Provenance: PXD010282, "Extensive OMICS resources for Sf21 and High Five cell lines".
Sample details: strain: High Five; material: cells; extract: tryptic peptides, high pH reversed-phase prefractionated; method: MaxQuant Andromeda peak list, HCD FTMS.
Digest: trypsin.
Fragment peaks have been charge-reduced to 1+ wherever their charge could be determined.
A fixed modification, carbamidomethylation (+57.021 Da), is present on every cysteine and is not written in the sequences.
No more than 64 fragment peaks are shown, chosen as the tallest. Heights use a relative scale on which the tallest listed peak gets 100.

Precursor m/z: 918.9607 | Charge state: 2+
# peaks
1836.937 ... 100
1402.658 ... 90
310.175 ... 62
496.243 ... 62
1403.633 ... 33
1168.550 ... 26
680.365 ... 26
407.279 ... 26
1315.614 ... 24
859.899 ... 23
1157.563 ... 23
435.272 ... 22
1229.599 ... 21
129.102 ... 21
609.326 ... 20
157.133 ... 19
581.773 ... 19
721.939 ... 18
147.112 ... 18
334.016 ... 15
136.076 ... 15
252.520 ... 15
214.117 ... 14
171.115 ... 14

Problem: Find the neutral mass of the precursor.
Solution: Neutral mass = 2 × (m/z − 1.00728) = 1835.907 Da.

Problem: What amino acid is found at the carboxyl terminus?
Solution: Residue: lysine (K).

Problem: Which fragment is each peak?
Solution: 1402.66 -> y13 | 310.18 -> y2 | 496.24 -> y4 | 1168.55 -> y11 | 680.37 -> y6 | 407.28 -> a4 | 1315.61 -> y12 | 1157.56 -> b11 | 435.27 -> b4 | 129.10 -> y1-H2O | 609.33 -> y5 | 157.13 -> a2 | 147.11 -> y1 | 136.08 -> Y immonium | 171.12 -> internal LG

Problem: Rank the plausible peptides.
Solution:
1) ALLHSFSTNDAALGEYK (confidence 0.99)

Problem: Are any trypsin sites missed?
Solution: It has none.